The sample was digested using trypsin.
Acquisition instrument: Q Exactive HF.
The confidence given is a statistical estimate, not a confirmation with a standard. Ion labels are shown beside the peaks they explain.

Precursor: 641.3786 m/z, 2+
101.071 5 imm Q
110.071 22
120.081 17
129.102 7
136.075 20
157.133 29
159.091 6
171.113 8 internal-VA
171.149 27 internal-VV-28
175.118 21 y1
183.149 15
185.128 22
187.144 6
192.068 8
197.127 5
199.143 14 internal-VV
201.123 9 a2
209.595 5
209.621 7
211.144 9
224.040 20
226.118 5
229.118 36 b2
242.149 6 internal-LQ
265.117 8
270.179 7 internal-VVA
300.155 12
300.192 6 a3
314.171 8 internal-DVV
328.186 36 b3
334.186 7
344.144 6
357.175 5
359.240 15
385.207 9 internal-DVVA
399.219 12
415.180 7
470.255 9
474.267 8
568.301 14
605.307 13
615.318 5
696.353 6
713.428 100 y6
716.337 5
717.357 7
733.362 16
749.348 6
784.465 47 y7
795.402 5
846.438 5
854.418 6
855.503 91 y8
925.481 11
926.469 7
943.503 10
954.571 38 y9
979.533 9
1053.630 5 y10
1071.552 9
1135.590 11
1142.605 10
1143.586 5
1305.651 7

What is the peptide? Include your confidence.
{"LDVVAAPSILQR": "99%"}
Further peaks fit a co-eluting peptide: AIVPVHYAGAPLQMDALR/3 at m/z 641.35, with b2 185.128, y3 359.240, y4 474.267, y5 605.307, y6 733.362, y8 943.503, b10 979.533, y10 1071.552, y12 1305.651